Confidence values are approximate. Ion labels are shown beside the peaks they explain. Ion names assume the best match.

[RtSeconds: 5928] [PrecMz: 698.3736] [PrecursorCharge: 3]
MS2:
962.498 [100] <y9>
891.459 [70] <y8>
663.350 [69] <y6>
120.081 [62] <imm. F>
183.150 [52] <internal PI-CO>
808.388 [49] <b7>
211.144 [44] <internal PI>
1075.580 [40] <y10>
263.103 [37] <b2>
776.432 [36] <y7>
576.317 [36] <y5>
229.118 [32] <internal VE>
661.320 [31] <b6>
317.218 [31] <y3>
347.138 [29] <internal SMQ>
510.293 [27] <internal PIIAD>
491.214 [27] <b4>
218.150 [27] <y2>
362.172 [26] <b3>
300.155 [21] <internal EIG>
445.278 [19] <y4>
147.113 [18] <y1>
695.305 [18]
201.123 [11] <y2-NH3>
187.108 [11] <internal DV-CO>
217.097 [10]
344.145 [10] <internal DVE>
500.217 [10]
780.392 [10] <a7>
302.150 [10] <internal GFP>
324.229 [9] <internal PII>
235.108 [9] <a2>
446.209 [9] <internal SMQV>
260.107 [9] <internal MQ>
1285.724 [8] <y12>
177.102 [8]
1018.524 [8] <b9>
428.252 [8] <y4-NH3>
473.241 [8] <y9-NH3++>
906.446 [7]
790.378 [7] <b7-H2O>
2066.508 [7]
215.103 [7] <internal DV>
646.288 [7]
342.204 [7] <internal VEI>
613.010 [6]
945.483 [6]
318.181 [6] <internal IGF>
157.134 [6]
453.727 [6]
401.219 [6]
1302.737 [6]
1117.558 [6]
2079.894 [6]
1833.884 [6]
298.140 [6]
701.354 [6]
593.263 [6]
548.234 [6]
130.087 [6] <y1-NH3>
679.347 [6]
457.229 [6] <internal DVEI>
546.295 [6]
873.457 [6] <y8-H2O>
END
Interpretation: FDVEIGFPIIADLSMQVAK (firm, 99%)
Chemical formula: C97H153N21O28S | Mass error: +3.6 ppm | Protein: Peroxiredoxin (THSYN_19150, A0A2K8UB96)

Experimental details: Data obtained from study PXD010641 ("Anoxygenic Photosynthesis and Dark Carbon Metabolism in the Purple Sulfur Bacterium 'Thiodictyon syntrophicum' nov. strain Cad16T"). Sample from Candidatus Thiodictyon syntrophicum str. Cad16. Conditions of this sample: strain: Cad16T; genome: GCA_002813775.1; material: cells from in situ dialysis bag culture; medium: autotrophic Pfennig's medium II; setting: Lake Cadagno chemocline, in situ. Digest: trypsin. Acquisition: HCD on Q Exactive.